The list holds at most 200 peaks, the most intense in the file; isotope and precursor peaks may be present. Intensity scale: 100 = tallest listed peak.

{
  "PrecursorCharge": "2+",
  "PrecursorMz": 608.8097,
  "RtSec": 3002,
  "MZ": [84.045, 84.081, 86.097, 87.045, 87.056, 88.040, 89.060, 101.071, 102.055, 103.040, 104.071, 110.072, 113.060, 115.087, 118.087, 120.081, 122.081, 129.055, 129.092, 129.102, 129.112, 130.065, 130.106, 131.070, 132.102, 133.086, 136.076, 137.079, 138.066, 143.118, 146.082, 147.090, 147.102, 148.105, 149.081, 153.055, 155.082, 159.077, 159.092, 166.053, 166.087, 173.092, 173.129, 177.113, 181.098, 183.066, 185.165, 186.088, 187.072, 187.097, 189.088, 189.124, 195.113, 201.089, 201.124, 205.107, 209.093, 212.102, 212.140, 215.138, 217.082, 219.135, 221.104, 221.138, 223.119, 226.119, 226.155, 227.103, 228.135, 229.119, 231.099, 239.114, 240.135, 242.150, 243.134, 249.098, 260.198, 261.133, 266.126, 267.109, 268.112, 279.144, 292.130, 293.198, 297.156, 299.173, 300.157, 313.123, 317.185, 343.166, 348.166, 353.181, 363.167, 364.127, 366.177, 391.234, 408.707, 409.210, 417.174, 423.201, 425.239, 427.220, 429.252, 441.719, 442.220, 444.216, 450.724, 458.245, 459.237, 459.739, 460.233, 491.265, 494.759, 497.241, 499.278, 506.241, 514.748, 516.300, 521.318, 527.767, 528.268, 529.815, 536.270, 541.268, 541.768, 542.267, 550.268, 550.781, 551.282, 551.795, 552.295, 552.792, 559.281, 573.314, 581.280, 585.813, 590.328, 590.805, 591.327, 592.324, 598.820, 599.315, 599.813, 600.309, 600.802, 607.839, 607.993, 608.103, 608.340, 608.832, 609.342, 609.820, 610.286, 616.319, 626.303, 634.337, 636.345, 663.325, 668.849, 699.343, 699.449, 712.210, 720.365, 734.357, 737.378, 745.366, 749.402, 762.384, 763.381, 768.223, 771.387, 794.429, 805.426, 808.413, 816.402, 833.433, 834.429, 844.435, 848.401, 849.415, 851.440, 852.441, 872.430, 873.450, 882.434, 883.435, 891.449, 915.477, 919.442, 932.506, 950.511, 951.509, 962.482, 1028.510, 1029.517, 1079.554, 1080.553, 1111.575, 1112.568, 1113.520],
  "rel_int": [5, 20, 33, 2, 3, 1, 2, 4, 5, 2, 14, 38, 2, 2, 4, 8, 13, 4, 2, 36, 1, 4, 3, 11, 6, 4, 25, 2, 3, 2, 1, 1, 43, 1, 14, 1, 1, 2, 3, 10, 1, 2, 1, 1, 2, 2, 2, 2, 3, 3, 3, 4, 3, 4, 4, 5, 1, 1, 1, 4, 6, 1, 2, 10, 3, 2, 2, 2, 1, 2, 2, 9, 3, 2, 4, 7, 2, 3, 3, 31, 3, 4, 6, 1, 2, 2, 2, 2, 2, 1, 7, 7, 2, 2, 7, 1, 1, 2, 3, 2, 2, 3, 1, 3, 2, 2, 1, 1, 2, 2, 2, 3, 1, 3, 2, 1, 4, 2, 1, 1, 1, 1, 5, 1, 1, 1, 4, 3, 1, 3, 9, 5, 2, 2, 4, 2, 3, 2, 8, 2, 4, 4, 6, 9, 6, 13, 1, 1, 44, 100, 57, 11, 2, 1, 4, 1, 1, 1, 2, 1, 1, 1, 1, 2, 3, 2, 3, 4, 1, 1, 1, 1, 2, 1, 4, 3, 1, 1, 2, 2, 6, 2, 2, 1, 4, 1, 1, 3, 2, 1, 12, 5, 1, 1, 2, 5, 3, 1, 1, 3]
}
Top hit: HEVGWKYQAV, 0.99
Modifications: none
Elemental formula: C57H81N15O15
Error: +1.0 ppm
Share of listed intensity explained: 25%
Backbone bonds with an ion: 8 of 9
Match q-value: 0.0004
Source protein: Large ribosomal subunit protein uL13 (RPL13A, P40429)
Organism: Homo sapiens
Interpreted peaks: 84.045 (imm. E-H2O) | 84.081 (imm. K-NH3) | 101.071 (imm. Q) | 102.055 (imm. E) | 110.072 (imm. H) | 118.087 (y1+) | 136.076 (imm. Y) | 137.079 (imm. Y isotope) | 159.092 (imm. W) | 189.124 (y2+) | 239.114 (a2+) | 249.098 (b2-H2O+) | 267.109 (b2+) | 268.112 (b2+ isotope) | 299.173 (y3-H2O+) | 300.157 (y3-NH3+) | 317.185 (y3+) | 348.166 (b3-H2O+) | 363.167 (internal YQA) | 366.177 (b3+) | 423.201 (b4+) | 441.719 (b7-H2O++) | 442.220 (b7-H2O++ isotope) | 450.724 (b7++) | 491.265 (internal KYQA) | 506.241 (b8-NH3++) | 514.748 (b8++) | 541.268 (b9-H2O++) | 541.768 (b9-H2O++ isotope) | 542.267 (b9-H2O++ 2nd isotope) | 550.268 (b9++) | 599.813 (p-H2O++) | 737.378 (b6+) | 794.429 (y6+) | 851.440 (y7+) | 852.441 (y7+ isotope) | 882.434 (b7-H2O+) | 883.435 (b7-H2O+ isotope) | 950.511 (y8+) | 951.509 (y8+ isotope) | 1028.510 (b8+) | 1079.554 (y9+) | 1080.553 (y9+ isotope)

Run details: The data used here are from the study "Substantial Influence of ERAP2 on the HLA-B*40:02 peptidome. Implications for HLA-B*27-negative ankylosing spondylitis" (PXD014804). Species of origin: Homo sapiens. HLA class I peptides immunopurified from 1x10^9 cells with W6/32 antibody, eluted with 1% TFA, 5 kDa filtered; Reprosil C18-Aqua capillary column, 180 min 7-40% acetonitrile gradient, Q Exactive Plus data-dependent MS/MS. Experimental condition: strain: HMy2.C1R transfected with HLA-B*40:02; material: B lymphoblastoid cells; extract: HLA class I-bound peptides (W6/32 immunoaffinity, acid elution). Protease: none. Fragmentation = HCD.